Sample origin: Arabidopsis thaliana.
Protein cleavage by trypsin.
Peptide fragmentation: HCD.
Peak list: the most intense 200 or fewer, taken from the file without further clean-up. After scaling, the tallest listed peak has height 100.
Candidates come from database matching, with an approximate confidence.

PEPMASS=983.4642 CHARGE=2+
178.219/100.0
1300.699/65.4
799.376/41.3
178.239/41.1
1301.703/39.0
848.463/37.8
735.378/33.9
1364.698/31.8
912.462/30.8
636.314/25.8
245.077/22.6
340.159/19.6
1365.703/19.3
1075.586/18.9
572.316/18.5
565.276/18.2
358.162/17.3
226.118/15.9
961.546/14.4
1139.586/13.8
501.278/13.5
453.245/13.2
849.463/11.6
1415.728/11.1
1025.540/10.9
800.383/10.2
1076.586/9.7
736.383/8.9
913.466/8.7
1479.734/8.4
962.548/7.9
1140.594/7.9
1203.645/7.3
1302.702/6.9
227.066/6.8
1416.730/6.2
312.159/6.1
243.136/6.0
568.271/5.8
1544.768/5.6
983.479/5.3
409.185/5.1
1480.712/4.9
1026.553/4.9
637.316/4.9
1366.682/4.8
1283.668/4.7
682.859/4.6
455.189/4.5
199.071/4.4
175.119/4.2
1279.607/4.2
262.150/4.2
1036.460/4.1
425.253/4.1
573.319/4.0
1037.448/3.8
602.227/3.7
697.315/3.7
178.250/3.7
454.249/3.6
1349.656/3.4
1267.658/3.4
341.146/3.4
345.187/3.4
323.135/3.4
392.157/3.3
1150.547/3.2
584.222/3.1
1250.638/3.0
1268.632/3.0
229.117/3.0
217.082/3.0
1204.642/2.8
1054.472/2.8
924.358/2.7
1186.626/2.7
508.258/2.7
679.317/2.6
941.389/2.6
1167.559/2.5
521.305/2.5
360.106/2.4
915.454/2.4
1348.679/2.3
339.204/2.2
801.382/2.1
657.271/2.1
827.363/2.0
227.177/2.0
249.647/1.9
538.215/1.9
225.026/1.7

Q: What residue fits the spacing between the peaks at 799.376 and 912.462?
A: Difference 113.086, in line with leucine or isoleucine (L/I) (residue mass 113.084).

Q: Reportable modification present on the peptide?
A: Yes (oxidation on M15).

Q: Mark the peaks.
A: 175.12 = y1 | 217.08 = a2 | 227.07 = b2-H2O | 245.08 = b2 | 262.15 = y2 | 340.16 = int. PQN | 341.15 = int. DPQ | 345.19 = y3-CH4SO | 358.16 = b3 | 392.16 = y3-NH3 | 409.19 = y3 | 453.25 = int. PQNL | 454.25 = int. PQNL M+1 | 455.19 = int. DPQN | 501.28 = y5-CH4SO | 508.26 = y4 | 565.28 = y5 | 572.32 = y6-CH4SO | 573.32 = y6-CH4SO M+1 | 584.22 = b5-H2O | 602.23 = b5 | 636.31 = y6 | 637.32 = y6 M+1 | 682.86 = y12^2+ | 735.38 = y7-CH4SO | 736.38 = y7-CH4SO M+1 | 799.38 = y7 | 800.38 = y7 M+1 | 801.38 = y7 M+2 | 848.46 = y8-CH4SO | 849.46 = y8-CH4SO M+1 | 912.46 = y8 | 913.47 = y8 M+1 | 924.36 = b8-NH3 | 941.39 = b8 | 961.55 = y9-CH4SO | 962.55 = y9-CH4SO M+1 | 1025.54 = y9 | 1036.46 = b9-H2O | 1037.45 = b9-NH3 | 1054.47 = b9 | 1075.59 = y10-CH4SO | 1076.59 = y10-CH4SO M+1 | 1139.59 = y10 | 1140.59 = y10 M+1 | 1150.55 = b10-NH3 | 1167.56 = b10 | 1203.65 = y11-CH4SO | 1204.64 = y11-CH4SO M+1 | 1250.64 = y11-NH3 | 1267.66 = y11 | 1300.70 = y12-CH4SO | 1301.70 = y12-CH4SO M+1 | 1302.70 = y12-CH4SO M+2 | 1364.70 = y12 | 1365.70 = y12 M+1 | 1415.73 = y13-CH4SO | 1416.73 = y13-CH4SO M+1 | 1479.73 = y13 | 1544.77 = y14-CH4SO

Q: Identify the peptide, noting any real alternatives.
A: EDLEDPQNLLYAGVM(ox)SR, confident, 99%

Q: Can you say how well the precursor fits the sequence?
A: m/z calculated: 983.4648. Resulting error: -0.6 ppm.